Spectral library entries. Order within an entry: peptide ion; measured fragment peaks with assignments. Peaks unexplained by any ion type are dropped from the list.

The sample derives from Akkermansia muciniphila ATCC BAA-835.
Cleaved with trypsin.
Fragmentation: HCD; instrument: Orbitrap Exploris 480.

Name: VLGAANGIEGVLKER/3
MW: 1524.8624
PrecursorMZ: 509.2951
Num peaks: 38
101.0714 5 GA-CO internal
129.0658 13 GA internal
171.1129 6 LG internal
172.0713 6 NG internal
175.1197 10 y(1)
185.1648 100 a(2)
186.0878 8 AN internal
200.1033 8 GAA internal
213.1599 24 b(2)
242.1509 7 LGA internal
243.1087 4 ANG internal
270.1824 8 b(3)
304.1618 7 y(2)
314.1447 6 GAAN internal
415.7396 9 y(7) 2+
432.2554 10 y(3)
472.2830 5 y(8) 2+
500.7931 19 y(9) 2+
545.3402 19 y(4)
549.3016 8 y(10)-NH3 2+
557.8152 28 y(10) 2+
584.3227 4 y(11)-H2O 2+
584.8174 8 y(11)-NH3 2+
593.3337 28 y(11) 2+
628.8527 16 y(12) 2+
644.4079 5 y(5)
648.3531 11 y(13)-H2O 2+
648.8531 23 y(13)-NH3 2+
657.3620 95 y(13) 2+
701.4323 52 y(6)
705.3888 6 y(14)-NH3 2+
713.9019 20 y(14) 2+
812.4639 8 y(7)-H2O
830.4742 87 y(7)
943.5641 14 y(8)
1000.5800 35 y(9)
1097.5977 5 y(10)-NH3
1114.6196 16 y(10)
Chance of being right: 0.99